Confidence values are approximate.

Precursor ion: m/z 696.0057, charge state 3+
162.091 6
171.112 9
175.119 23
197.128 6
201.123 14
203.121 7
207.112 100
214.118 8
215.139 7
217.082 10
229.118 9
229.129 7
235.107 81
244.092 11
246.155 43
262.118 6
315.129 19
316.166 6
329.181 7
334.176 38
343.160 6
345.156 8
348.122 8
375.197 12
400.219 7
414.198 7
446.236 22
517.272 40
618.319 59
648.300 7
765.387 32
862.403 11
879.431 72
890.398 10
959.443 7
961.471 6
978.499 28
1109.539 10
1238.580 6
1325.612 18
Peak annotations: internal VA = 171.11; y1 = 175.12; internal IS = 201.12; a2 = 207.11; internal VN = 214.12; internal SE = 217.08; internal DI = 229.12; y2-NH3 = 229.13; b2 = 235.11; internal GAD = 244.09; y2 = 246.16; internal NF = 262.12; internal AGAD = 315.13; b3-H2O = 316.17; b3 = 334.18; internal AAEA = 343.16; internal MVN = 345.16; internal SEM = 348.12; y3 = 375.20; y4 = 446.24; y5 = 517.27; y6 = 618.32; b7 = 648.30; y7 = 765.39; y8-NH3 = 862.40; y8 = 879.43; b10-H2O = 959.44; y9-NH3 = 961.47; y9 = 978.50; y10 = 1109.54; y11 = 1238.58; y12 = 1325.61
Candidate: SFVAGADISEMVNFTAAEAR [99%]
Mods: none; Precursor mass error: +5.5 ppm; Explained intensity: 93%; Bond coverage: 15 of 19; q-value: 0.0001

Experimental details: Sample from Roseburia intestinalis L1-82. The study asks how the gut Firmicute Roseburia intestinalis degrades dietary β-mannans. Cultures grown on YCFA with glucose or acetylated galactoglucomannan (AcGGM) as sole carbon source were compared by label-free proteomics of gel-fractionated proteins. Mid-exponential cultures; bead-beating lysis, TCA precipitation, SDS-PAGE cut into five slices, in-gel tryptic digestion, C18 ZipTip desalting; nanoLC-MS/MS on Q Exactive; MaxQuant label-free quantification. Sample conditions: strain: L1-82; genome: PRJNA30005; medium: YCFA with 0.5% glucose; time: mid-exponential phase. Digestion protease: trypsin. Setup: Q Exactive, HCD.